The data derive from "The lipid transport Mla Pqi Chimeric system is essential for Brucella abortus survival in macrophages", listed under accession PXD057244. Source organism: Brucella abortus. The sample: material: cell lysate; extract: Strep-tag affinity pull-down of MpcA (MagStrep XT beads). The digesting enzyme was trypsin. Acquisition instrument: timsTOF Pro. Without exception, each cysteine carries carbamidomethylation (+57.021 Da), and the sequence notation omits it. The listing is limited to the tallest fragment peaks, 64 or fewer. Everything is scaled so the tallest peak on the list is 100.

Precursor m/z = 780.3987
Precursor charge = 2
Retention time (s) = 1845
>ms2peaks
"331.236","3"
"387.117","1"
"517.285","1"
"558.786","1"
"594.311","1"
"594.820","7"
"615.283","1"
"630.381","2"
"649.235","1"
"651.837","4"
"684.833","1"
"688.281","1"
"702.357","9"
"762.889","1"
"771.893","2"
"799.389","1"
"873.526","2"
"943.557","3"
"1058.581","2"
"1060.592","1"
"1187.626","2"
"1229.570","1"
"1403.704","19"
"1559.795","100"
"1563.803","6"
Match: GVTDEDANKLADALK
Conf.: 99%
Competing matches: n/a
Modified residues: none | Elemental formula: C65H110N18O26 | Error: -0.7 ppm | Intensity explained: 86% | Bond coverage: 8 of 14 | Species: Brucella abortus | Neutral mass: 1558.783 Da
Fragment assignments: 331.236 [y3+], 594.311 [y11++], 615.283 [b12++], 630.381 [y6+], 651.837 [y12++], 688.281 [b7+], 702.357 [y13++], 771.893 [precursor-NH3++], 943.557 [y9+], 1058.581 [y10+], 1187.626 [y11+], 1229.570 [b12+], 1403.704 [y13+], 1559.795 [precursor+]